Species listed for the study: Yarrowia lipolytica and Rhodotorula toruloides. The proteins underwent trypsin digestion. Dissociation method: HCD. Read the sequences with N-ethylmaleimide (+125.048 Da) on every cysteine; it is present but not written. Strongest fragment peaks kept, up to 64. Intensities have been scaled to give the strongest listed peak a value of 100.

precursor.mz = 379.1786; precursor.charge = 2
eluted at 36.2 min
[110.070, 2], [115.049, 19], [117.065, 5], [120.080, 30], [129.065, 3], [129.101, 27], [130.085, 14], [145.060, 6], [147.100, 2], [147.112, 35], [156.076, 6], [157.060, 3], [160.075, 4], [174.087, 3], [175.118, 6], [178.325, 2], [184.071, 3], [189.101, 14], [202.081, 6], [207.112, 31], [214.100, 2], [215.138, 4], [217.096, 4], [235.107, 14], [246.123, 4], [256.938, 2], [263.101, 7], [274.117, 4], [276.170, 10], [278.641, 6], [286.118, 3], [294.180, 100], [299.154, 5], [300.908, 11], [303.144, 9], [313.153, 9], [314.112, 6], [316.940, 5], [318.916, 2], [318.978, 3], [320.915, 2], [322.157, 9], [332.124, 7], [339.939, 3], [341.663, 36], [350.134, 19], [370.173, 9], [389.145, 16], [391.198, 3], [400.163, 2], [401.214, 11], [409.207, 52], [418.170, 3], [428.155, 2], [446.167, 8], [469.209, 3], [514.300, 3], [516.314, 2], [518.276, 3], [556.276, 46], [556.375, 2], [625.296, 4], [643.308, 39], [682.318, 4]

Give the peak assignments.
147.112 [y1 +K], 294.180 [y2 +F], 409.207 [y3 +D], 556.276 [y4 +F], 278.641 [y4^2], 643.308 [y5 +S], 322.157 [y5^2], 115.049 [b2 +GG], 202.081 [b3 +S], 129.101 [y1-H2O], 130.085 [y1-NH3], 276.170 [y2-H2O], 391.198 [y3-H2O], 625.296 [y5-H2O], 313.153 [y5-H2O^2], 682.318 [y6-H2O], 341.663 [y6-H2O^2], 184.071 [b3-H2O], 446.167 [b5-H2O], 174.087 [a3], 370.173 [precursor-H2O^2], 117.065 [GS-CO internal], 145.060 [GS internal], 207.112 [SF-CO internal], 217.096 [SF-H2O internal], 235.107 [SF internal], 263.101 [FD internal], 332.124 [SFD-H2O internal], 350.134 [SFD internal], 120.080 [imm(F)]

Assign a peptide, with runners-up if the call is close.
GGSFDFK
Match probability: 99%

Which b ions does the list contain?
b2 and b3.

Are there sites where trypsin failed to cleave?
It has none.

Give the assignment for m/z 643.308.
m/z 643.308 is assigned as y5, that is, the last 5 residues (SFDFK), charge 1+.